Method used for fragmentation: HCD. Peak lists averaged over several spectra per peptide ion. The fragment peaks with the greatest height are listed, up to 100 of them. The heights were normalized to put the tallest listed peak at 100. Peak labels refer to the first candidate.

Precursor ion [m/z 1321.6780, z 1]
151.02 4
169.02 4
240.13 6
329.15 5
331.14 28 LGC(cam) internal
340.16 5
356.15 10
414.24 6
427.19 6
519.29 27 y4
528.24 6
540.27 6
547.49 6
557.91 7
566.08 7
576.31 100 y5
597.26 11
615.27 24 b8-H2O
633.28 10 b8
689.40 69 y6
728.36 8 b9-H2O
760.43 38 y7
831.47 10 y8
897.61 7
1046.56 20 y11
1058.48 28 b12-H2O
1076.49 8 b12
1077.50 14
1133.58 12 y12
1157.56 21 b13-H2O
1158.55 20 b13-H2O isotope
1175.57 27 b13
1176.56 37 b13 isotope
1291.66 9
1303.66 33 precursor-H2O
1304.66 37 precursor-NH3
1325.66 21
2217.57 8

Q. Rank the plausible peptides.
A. STSGGTAALGC(cam)LVK
Posterior probability: 99%

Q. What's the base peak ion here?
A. Ion y5 is the peak at m/z 576.31: the last 5 residues (GCLVK), charge 1+.

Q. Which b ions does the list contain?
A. b8, b12 and b13.

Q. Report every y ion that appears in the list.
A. y4, y5, y6, y7, y8, y11 and y12.

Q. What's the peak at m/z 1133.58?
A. The m/z 1133.58 peak is y12, meaning the last 12 residues (SGGTAALGCLVK), charge 1+.